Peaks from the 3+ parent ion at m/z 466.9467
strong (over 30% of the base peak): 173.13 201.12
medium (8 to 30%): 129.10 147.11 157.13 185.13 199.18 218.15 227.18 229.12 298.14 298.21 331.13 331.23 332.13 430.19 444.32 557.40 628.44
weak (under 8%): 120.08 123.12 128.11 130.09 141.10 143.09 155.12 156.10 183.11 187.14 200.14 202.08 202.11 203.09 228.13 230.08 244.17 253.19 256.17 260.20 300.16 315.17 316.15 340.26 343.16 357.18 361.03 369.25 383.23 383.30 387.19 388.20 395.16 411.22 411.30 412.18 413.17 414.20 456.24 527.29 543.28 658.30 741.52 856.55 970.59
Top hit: DISINDLALLIAK
Certainty: 0.99
Mods: none | Molecular formula: C63H111N15O20 | Bonds covered: 11 of 12 | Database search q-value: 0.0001 | Source protein: NAD-dependent epimerase/dehydratase (Cthe_2220, A3DHJ3) | Residues: 246-258
Annotated peaks:
y1-H2O 129.10
y1-NH3 130.09
y1 147.11
LA-CO internal 157.13
LA internal 185.13
LL-CO internal 199.18
y2-H2O 200.14
a2 201.12
ND-CO internal 202.08
y2 218.15
LL internal 227.18
IN internal 228.13
b2 229.12
ND internal 230.08
b3-H2O 298.14
LAL internal 298.21
DLA internal 300.16
SIN internal 315.17
b3 316.15
y3 331.23
LLI internal 340.26
IND internal 343.16
b4-H2O 411.22
LALL internal 411.30
NDLA internal 414.20
SIND internal 430.19
y4 444.32
INDL internal 456.24
b5 543.28
y5 557.40
y6 628.44
b6 658.30
y7 741.52
y8 856.55
y9 970.59

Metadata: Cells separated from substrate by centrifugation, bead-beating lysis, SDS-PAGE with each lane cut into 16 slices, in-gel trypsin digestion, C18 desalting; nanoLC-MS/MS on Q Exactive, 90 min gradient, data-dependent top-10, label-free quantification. Digestion enzyme: trypsin. Instrument: Q Exactive, HCD.